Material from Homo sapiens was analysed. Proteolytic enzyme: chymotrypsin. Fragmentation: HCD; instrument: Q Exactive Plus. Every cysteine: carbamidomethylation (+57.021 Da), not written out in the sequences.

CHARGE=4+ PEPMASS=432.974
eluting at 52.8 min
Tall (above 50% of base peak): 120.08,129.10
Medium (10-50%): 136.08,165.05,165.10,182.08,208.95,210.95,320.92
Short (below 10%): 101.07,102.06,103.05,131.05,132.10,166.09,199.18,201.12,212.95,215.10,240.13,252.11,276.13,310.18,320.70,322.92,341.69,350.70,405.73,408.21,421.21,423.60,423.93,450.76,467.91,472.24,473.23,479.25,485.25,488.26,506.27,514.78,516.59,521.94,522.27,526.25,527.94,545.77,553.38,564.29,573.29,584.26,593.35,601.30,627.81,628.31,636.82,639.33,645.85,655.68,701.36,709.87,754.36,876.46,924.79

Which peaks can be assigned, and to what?
101.07 Imm-Q, 102.06 Imm-E, 120.08 Imm-F, 136.08 Imm-Y, 182.08 y1, 201.12 LS internal, 215.10 VD internal, 276.13 b2, 310.18 y2, 421.21 y3-H2O, 472.24 b4-NH3, 473.23 GRCV internal, 479.25 b8-H2O^2, 485.25 y12^3, 488.26 b8^2, 526.25 y4, 527.94 y13^3, 545.77 b9^2, 636.82 b11-H2O^2, 639.33 y5, 645.85 b11^2, 701.36 b12-H2O^2, 754.36 y6, 876.46 b7

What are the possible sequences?
FQGRCVKVDLSEKY [0.99]

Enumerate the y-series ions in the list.
y1, y2, y4, y5, y6, y12 and y13.

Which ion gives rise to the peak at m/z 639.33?
m/z 639.33 is y5: the last 5 residues (LSEKY), charge 1+.

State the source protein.
Matrin-3 (MATR3, P43243), residues 559 to 572.